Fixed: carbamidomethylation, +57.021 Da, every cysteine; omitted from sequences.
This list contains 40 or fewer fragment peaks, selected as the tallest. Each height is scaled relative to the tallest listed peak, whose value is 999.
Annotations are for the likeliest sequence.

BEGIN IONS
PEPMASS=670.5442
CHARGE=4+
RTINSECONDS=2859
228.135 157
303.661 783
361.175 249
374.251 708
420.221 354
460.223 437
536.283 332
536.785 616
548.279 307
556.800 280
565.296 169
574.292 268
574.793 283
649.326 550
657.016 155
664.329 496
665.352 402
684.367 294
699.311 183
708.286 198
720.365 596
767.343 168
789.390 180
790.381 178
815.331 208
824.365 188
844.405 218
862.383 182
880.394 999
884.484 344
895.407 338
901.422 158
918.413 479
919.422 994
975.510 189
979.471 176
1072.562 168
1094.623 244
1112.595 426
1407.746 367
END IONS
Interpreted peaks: 420.221 y4 | 548.279 y5 | 649.326 y6 | 708.286 b14^2+ | 720.365 y7 | 767.343 b7 | 815.331 b16^2+ | 824.365 b8 | 862.383 y8-18 | 880.394 y8 | 895.407 b9 | 979.471 y9
Possible peptides:
1) AGYRDGFGASGSCEVDAVCATQSGTR (good)
Formula: C107H167N35O42S2 | Monoisotopic mass: 2678.1449 Da | Precursor neutral mass: 2678.148 Da | Order taken from the database: A1-F7, S10-E14, V15-D16, S23-R26

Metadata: The peptides come from proteins digested with trypsin. Spectra were acquired by HCD fragmentation; the instrument was Q Exactive HF-X.